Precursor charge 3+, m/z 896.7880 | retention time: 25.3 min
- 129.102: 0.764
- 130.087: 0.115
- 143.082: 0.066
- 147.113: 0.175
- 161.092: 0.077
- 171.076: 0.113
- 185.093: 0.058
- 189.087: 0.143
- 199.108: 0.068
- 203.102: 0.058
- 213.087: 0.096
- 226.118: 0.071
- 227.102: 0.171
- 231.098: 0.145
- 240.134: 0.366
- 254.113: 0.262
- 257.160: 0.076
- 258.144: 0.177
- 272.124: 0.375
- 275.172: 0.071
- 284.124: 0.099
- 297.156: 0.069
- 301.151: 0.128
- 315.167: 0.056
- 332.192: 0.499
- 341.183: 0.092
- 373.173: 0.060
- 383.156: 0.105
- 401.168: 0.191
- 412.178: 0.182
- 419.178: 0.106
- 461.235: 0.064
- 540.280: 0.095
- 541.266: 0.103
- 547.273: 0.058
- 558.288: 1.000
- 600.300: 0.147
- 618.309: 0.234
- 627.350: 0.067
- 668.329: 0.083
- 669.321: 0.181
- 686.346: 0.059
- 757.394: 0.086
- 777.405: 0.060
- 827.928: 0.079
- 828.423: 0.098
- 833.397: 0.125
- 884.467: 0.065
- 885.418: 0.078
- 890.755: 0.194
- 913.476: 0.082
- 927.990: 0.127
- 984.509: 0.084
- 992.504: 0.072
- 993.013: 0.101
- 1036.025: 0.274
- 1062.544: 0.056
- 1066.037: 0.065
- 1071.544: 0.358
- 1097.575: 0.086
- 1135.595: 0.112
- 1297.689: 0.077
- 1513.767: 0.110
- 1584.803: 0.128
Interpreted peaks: 558.288 -> y5 | 129.102 -> y1-H2O | 332.192 -> y3 | 272.124 -> b3-H2O | 1071.544 -> y22++ | 1036.025 -> y21++ | 618.309 -> b6 | 401.168 -> b4-H2O | 669.321 -> y6-NH3 | 258.144 -> y2-NH3 | 147.113 -> y1 | 227.102 -> int. PE | 600.300 -> b6-H2O | 231.098 -> int. TE | 189.087 -> b2 | 927.990 -> y19++ | 130.087 -> y1-NH3 | 171.076 -> b2-H2O | 1135.595 -> y23++ | 419.178 -> b4 | 541.266 -> y5-NH3 | 993.013 -> y20++ M+1 | 284.124 -> int. PEG | 828.423 -> y17++ M+1 | 213.087 -> int. TE-H2O | 540.280 -> y5-H2O | 984.509 -> y10 | 668.329 -> y6-H2O | 913.476 -> y9 | 827.928 -> y17++ | 161.092 -> a2 | 257.160 -> y2-H2O | 992.504 -> y20++ | 226.118 -> int. QP | 275.172 -> y2 | 199.108 -> int. PE-CO | 627.350 -> y12++ | 1066.037 -> b22++ | 884.467 -> y18++ | 461.235 -> y4 | 777.405 -> y16++ | 686.346 -> y6 | 203.102 -> int. TT | 547.273 -> b5 | 185.093 -> int. TT-H2O | 1062.544 -> y22-H2O++ | 315.167 -> y3-NH3
Peptide: STTEKASESLTGAGDRIAGAVQPEGQK [99%]
Modifications: none
Theoretical neutral mass: 2687.3362 Da
Mass error: +2.2 ppm
Explained intensity: 77%
Source protein: Chaperone/heat shock protein-like protein Hsp12 (AA0117_g7995, A0A177DZ48)
Residues: 24-50
Neutral mass: 2687.342 Da

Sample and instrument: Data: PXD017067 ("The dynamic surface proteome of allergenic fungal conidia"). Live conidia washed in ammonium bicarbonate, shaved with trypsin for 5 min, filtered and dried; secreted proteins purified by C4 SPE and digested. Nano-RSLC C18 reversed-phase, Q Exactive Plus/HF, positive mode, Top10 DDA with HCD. Sample conditions: organism: Alternaria alternata; material: resting conidia. Digestion enzyme: trypsin.